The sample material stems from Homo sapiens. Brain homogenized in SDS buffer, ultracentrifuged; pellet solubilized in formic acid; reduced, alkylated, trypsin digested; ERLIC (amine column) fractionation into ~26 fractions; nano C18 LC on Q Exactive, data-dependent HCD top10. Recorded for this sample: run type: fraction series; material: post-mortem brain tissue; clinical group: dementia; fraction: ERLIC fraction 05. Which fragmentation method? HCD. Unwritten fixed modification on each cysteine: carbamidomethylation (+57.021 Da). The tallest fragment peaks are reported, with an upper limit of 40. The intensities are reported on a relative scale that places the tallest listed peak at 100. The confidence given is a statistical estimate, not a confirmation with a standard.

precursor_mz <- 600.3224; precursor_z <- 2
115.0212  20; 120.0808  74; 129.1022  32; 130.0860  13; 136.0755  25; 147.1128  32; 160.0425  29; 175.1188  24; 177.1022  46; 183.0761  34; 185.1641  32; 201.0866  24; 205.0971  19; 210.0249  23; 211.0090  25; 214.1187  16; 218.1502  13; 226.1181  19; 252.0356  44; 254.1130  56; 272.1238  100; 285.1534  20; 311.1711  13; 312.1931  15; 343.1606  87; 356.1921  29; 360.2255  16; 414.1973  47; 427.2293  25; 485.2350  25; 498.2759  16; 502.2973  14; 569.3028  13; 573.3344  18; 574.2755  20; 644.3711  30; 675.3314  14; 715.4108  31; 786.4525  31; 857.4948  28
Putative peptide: [Acetyl]-SAAAAAAAAAAAAAK (prob. 0.99)
Molecular formula: C50H86N16O18
Calculated mass: 1198.6306 Da
Precursor mass error: -0.3 ppm
Explained intensity: 54%
Bonds covered: 11 of 14
Species: Homo sapiens
Residues whose order the peaks leave open: S1-A2
Ion assignments:
115.0212  20 ?; 120.0808  74 ?; 129.1022  32 y1-H2O; 130.0860  13 y1-NH3; 136.0755  25 ?; 147.1128  32 y1; 160.0425  29 ?; 175.1188  24 ?; 177.1022  46 ?; 183.0761  34 b2-H2O; 185.1641  32 ?; 201.0866  24 b2; 205.0971  19 ?; 210.0249  23 ?; 211.0090  25 ?; 214.1187  16 int AAA; 218.1502  13 y2; 226.1181  19 ?; 252.0356  44 ?; 254.1130  56 b3-H2O; 272.1238  100 b3; 285.1534  20 int AAAA; 311.1711  13 ?; 312.1931  15 ?; 343.1606  87 b4; 356.1921  29 ?; 360.2255  16 y4; 414.1973  47 b5; 427.2293  25 ?; 485.2350  25 b6; 498.2759  16 ?; 502.2973  14 y6; 569.3028  13 ?; 573.3344  18 y7; 574.2755  20 ?; 644.3711  30 y8; 675.3314  14 ?; 715.4108  31 y9; 786.4525  31 y10; 857.4948  28 ?